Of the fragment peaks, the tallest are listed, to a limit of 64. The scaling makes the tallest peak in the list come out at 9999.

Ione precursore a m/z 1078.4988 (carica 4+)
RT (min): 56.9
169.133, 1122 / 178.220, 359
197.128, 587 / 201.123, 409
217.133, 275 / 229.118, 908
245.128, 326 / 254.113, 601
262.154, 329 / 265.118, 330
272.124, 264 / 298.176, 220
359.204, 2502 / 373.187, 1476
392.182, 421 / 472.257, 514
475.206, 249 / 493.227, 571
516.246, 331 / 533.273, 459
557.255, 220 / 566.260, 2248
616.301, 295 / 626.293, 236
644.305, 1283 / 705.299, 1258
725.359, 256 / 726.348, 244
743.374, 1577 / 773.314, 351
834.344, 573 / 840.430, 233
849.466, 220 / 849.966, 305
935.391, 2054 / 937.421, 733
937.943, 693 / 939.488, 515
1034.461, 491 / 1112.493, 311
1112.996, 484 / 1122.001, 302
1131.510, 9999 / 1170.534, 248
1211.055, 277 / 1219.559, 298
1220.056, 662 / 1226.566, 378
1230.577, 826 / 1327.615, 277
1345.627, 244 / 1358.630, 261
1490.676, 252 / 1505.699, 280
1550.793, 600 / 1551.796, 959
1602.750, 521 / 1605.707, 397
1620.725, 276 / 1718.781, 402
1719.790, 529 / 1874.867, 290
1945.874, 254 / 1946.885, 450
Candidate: VEYTPYEEGLHSVDVTYDGSPVPSSPFQVPVTEGC(+71.04)DPSR
Conf.: 0.40
Other possibilities: something else - 0.60
Precursor neutral mass: 4309.966 Da
Peak annotations: PV-28 internal 169.133, PV internal 197.128, a2 201.123, b2 229.118, y2-17 245.128, PSS-18 internal 254.113, y2 262.154, YT internal 265.118, PSS internal 272.124, PVT internal 298.176, y3 359.204, PFQ internal 373.187, b3 392.182, PFQV internal 472.257, b4 493.227, PSSPF internal 516.246, y10-18^2 557.255, y10^2 566.260, PSSPFQ internal 644.305, y6 705.299, y7 834.344, y8 935.391, y9 1034.461, b20-18^2 1112.493, b20-18^2 13C 1112.996, y10 1131.510, b22^2 1219.559, b22^2 13C 1220.056, y11 1230.577, y12 1358.630, y13 1505.699, y14 1602.750, b15 1718.781, b15 13C 1719.790

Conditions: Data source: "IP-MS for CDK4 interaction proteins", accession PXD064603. The sample under study is from Homo sapiens. Recorded for this sample: strain: HEK-293T; material: cells; genotype: Flag-CDK4 overexpression; treatment: anti-Flag immunoprecipitation; time: 48 h after transfection; extract: Flag M2-agarose pull-down, SDS-PAGE. Peptides were produced with trypsin as the protease. Instrument and fragmentation method: Orbitrap Fusion Lumos, HCD.